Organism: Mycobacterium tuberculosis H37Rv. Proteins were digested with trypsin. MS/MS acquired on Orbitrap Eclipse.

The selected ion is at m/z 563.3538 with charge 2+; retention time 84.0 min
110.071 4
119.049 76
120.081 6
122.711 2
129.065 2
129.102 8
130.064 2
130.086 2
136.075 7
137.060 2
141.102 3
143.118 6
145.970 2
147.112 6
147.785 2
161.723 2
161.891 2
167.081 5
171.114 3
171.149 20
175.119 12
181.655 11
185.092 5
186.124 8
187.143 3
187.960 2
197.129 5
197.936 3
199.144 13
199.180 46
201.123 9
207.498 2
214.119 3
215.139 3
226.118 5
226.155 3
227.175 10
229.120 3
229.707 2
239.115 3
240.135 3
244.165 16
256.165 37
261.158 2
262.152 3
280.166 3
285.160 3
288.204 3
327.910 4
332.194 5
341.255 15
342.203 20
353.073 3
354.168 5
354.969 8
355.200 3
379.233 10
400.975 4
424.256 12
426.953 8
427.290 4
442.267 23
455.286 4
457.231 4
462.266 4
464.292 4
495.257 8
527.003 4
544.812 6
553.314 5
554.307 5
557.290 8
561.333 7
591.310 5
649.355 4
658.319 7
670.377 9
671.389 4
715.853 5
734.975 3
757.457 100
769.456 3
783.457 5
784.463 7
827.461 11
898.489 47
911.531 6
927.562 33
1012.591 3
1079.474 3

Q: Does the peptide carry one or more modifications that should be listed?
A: No, nothing to report.

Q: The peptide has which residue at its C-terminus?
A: Arginine, R.

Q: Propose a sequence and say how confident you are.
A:
  VVGLPVTTLAR (prob. 95%)

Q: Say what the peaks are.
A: 175.119: y1, 561.333: y5, 757.457: y7, 379.233: y7(2+), 927.562: y9, 199.144: b2, 256.165: b3, 171.149: a2

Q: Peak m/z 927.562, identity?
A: It is y9 at m/z 927.562: the last 9 residues (GLPVTTLAR), charge 1+.

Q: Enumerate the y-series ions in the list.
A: y1, y5, y7 and y9.

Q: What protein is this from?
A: Cullin, a subunit of E3 ubiquitin ligase (Rv3714c, O69681), residues 122 to 132.

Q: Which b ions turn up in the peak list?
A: b2 and b3.